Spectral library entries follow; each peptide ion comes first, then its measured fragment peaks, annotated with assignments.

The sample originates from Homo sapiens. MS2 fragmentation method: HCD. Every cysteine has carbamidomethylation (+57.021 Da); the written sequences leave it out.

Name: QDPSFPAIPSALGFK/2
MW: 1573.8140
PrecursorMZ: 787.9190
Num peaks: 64
110.072 14
120.081 41 imm. F
129.103 12 y1-18
130.087 5 y1-17
136.076 6
147.113 12 y1
155.082 5
157.098 16 internal-PS-28
159.092 5
167.081 30 internal-PS-18
169.097 19 internal-PA
175.119 6
181.061 10
185.092 25 internal-PS
198.087 15
199.071 4
213.087 5 internal-DP
216.099 6 a2
226.083 24 b2-18
227.066 7 b2-17
227.103 4
244.093 29 b2
282.107 4
282.181 11 internal-PAI
294.182 5 y2
304.167 5
311.135 10
314.150 26 internal-PSF-18
329.145 18
332.161 11 internal-PSF
341.146 7 b3
351.203 13 y3
369.215 6 internal-AIPS
392.155 5
393.141 22
410.167 11 b4-18
411.154 12 b4-17
464.290 7 y4
500.799 4 y10^2+
501.297 5 y10^2+ 13C
512.218 4
536.331 4
540.217 6
557.235 6 b5-18
573.306 4 internal-PSALGF
574.318 4
575.247 12 b5
622.367 4
719.409 98 y7
778.443 4
832.491 10 y8
836.458 12
855.476 4
903.531 10 y9
949.552 4
954.540 5
1000.587 100 y10
1006.580 28
1076.573 5
1134.624 21
1147.649 6 y11
1235.677 5
1244.596 4
1331.742 6 y13
Confidence: very strong